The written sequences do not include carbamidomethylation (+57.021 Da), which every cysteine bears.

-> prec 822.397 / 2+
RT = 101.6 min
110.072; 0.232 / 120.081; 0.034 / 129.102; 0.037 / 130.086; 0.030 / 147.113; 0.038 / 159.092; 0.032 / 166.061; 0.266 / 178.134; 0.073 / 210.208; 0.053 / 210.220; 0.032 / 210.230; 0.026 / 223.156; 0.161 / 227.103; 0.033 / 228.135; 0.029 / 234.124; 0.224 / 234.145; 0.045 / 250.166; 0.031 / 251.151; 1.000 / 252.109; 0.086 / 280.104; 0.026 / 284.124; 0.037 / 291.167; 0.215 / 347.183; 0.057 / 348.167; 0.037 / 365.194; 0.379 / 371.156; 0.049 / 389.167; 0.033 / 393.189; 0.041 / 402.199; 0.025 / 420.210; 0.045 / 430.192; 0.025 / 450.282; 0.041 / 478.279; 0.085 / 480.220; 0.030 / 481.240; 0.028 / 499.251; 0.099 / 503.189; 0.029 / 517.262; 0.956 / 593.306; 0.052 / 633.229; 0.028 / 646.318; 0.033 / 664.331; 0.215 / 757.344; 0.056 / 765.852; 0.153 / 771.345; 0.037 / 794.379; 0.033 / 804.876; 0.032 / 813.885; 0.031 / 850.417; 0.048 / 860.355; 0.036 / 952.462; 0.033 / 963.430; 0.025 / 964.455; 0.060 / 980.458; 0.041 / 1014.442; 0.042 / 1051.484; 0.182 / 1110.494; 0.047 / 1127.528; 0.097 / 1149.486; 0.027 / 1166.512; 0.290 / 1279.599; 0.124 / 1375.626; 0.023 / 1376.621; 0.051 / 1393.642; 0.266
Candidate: LHNLN[Deamidated]SNWFPEGSK, confident
Mods: deamidation on N5 | Elemental formula: C74H106N20O23 | Calculated monoisotopic mass: 1642.7740 Da | Explained intensity: 85% | Bond coverage: 13 of 13 | Order taken from the database: none
Marked peaks:
- 251.151: b2+
- 517.262: y5+
- 365.194: b3+
- 1166.512: y10+
- 1393.642: y12+
- 110.072: imm. H
- 664.331: y6+
- 291.167: y3+
- 1051.484: y9+
- 223.156: a2+
- 765.852: y13++
- 1279.599: y11+
- 499.251: y5-H2O+
- 1127.528: b9+
- 252.109: internal-HN
- 478.279: b4+
- 964.455: y8+
- 347.183: b3-H2O+
- 757.344: y13-NH3++
- 593.306: b5+
- 1376.621: y12-NH3+
- 371.156: internal-PEGS
- 850.417: y7+
- 1110.494: b9-NH3+
- 420.210: y4+
- 234.145: y2+
- 450.282: a4+
- 980.458: b8+
- 147.113: y1+
- 129.102: y1-H2O+
- 284.124: internal-PEG
- 348.167: b3-NH3+
- 120.081: imm. F
- 227.103: internal-PE
- 952.462: a8+
- 646.318: y6-H2O+
- 794.379: b7+
- 159.092: imm. W
- 813.885: precursor-NH3++
- 480.220: internal-HNLN[Deamidated]
- 130.086: y1-NH3+
- 503.189: internal-N[Deamidated]SNW
- 228.135: internal-NL
- 1149.486: y10-NH3+
- 430.192: internal-NLN[Deamidated]S
- 963.430: b8-NH3+
- 402.199: y4-H2O+
- 1375.626: y12-H2O+

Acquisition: The sample is from Homo sapiens. Recorded for this sample: material: stimulated saliva; extract: LysC and trypsin digest; method: nano-LC C18 reversed phase, Q Exactive HF, top12 DDA HCD. The protease used was trypsin. Ion dissociation was performed by HCD.